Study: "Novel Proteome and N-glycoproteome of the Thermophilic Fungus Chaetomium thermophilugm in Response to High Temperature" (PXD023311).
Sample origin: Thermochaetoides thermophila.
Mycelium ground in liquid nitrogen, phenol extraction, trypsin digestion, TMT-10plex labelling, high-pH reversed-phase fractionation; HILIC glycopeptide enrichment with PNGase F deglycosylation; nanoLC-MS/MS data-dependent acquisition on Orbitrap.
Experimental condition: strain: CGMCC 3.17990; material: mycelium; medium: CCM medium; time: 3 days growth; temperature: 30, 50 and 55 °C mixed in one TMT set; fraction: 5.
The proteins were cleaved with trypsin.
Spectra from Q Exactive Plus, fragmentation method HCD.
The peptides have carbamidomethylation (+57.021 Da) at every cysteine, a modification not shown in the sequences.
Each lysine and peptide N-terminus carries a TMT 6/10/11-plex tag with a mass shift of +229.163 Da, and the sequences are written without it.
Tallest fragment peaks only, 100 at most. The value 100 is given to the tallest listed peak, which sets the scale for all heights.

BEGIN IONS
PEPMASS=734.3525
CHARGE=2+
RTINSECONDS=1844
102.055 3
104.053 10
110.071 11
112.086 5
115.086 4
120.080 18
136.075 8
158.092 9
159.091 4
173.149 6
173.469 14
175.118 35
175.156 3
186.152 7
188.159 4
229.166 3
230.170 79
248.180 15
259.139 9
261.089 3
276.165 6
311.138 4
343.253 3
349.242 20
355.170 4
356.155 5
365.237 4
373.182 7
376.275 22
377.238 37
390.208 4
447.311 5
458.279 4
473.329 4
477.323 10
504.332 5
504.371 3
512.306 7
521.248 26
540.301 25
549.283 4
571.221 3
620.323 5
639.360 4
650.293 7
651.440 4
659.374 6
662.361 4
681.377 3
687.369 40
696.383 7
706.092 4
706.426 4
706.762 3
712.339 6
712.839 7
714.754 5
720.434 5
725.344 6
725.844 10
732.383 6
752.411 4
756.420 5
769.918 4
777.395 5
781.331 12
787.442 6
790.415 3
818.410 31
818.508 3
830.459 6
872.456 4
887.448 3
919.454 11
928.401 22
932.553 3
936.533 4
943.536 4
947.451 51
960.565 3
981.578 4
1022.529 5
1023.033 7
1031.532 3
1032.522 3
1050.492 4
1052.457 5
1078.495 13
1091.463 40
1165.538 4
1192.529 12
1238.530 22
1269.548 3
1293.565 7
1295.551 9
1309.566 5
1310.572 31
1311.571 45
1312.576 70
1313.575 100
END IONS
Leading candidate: FYFMEMNTR
Estimated confidence: confident, 99%
Formula: C64[13C]4H99N14[15N]O17S2
Theoretical neutral mass: 1466.6889 Da
Bonds covered: 8 of 8
Protein's organism: Chaetomium thermophilum
Precursor neutral mass: 1466.690 Da
Order not fixed by the main ion series: none
Assignments: E immonium (102.055), M immonium (104.053), R-NH3 immonium (112.086), F immonium (120.080), Y immonium (136.075), y1-NH3+ (158.092), y1+ (175.118), tag ion (230.170), y2-NH3+ (259.139), ME internal (261.089), y2+ (276.165), YF internal (311.138), a1+ (349.242), y3-NH3+ (373.182), b1+ (377.238), y3+ (390.208), a2+ (512.306), y4+ (521.248), b2+ (540.301), YFME internal (571.221), y5+ (650.293), a3+ (659.374), b3+ (687.369), precursor-H2O++ (725.344), precursor-NH3++ (725.844), y6+ (781.331), a4+ (790.415), b4+ (818.410), a5+ (919.454), y7+ (928.401), b5+ (947.451), a6+ (1050.492), b6+ (1078.495), y8+ (1091.463), b7+ (1192.529)